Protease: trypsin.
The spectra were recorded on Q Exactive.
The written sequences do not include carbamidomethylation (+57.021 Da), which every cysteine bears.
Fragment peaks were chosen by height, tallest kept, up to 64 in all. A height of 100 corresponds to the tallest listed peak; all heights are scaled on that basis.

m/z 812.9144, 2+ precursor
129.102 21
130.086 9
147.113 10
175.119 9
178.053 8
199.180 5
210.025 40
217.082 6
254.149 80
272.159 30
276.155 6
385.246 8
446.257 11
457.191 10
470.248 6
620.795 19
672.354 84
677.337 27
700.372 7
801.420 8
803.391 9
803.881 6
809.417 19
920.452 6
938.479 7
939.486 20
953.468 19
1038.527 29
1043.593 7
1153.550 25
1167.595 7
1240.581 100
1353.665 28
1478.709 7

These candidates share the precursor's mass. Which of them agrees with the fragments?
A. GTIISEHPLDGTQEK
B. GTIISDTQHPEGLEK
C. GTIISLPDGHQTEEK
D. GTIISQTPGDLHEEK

B.

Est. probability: 99%
Peak annotations: 129.102 (y1-H2O), 130.086 (y1-NH3), 147.113 (y1), 217.082 (int DT), 254.149 (b3-H2O), 272.159 (b3), 276.155 (y2), 385.246 (b4), 446.257 (y4), 620.795 (y11++), 672.354 (y6), 677.337 (y12++), 809.417 (y7), 920.452 (y8-NH3), 953.468 (b9), 1038.527 (y9), 1153.550 (y10), 1240.581 (y11), 1353.665 (y12), 1478.709 (b14)